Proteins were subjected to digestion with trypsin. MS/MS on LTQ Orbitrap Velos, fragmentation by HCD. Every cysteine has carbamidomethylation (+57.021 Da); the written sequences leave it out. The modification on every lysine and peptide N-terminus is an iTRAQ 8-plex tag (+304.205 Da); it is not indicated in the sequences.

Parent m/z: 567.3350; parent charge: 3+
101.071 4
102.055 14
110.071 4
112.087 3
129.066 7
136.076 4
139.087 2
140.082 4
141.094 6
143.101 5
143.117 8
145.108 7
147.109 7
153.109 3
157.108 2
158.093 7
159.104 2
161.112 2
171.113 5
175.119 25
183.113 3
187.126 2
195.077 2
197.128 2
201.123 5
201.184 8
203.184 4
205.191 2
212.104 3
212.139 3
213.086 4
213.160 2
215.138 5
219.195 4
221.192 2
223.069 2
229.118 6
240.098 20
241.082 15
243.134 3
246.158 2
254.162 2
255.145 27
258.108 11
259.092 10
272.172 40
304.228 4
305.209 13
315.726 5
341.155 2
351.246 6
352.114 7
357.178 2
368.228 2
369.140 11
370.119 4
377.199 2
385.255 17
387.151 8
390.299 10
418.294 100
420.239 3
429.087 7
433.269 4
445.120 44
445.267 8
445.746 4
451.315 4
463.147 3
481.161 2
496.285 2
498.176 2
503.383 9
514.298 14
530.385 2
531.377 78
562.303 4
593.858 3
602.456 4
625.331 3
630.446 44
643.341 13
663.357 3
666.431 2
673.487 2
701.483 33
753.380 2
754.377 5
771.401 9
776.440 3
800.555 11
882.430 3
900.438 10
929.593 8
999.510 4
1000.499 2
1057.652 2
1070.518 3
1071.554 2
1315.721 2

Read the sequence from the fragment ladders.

The precursor appears at m/z 567.3350 with charge 3+; its neutral mass is 1698.983 Da.

The y series goes from the C-terminus, and its starting value is water plus a proton (19.018):
y1 175.119: +156.101 = R
y2 272.172: +97.053 = P
y3 385.255: +113.083 = L/I
y4 514.298: +129.043 = E
y5 643.341: +129.043 = E
y6 771.401: +128.060 = Q
y7 900.438: +129.037 = E
y8 999.510: +99.072 = V
Last y -> MH+ (whole peptide): 700.48 = a gap, left open

Starting from a proton (1.007), the b series reads from the N-terminus:
b1 418.294: +417.287 = L/I with the terminal +304.21
b2 531.377: +113.083 = L/I
b3 630.446: +99.069 = V
b4 701.483: +71.037 = A
b5 800.555: +99.072 = V
b6 929.593: +129.038 = E
b7 1057.652: +128.059 = Q
b9 1315.721: +258.069 = a gap consistent with E + E
Mass difference, last b ion to MH+ minus H2O: 366.26 = a gap, left open

Matched to LIVAVEQEEIPR, 1698.982 Da calc. The ladders do not distinguish L from I.

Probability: 99%
Annotation: 101.071 immonium Q, 102.055 immonium E, 112.087 immonium R-NH3, 143.117 int(VA-CO), 157.108 y1-H2O, 158.093 y1-NH3, 171.113 int(VA), 175.119 y1, 201.123 int(VE-CO), 213.160 int(IV), 215.138 int(EI-CO), 229.118 int(VE), 240.098 int(EQ-H2O), 241.082 int(EE-H2O), 243.134 int(EI), 254.162 y2-H2O, 255.145 y2-NH3, 258.108 int(EQ), 259.092 int(EE), 272.172 y2, 305.209 whole tag, 357.178 int(VEQ), 368.228 y3-NH3, 369.140 int(EQE-H2O), 377.199 y6-H2O 2+, 385.255 y3, 387.151 int(EQE), 390.299 a1, 418.294 b1, 496.285 y4-H2O, 503.383 a2, 514.298 y4, 531.377 b2, 602.456 a3, 625.331 y5-H2O, 630.446 b3, 643.341 y5, 673.487 a4, 701.483 b4, 753.380 y6-H2O, 754.377 y6-NH3, 771.401 y6, 800.555 b5, 882.430 y7-H2O, 900.438 y7, 929.593 b6, 999.510 y8, 1000.499 y8 isotope, 1057.652 b7, 1315.721 b9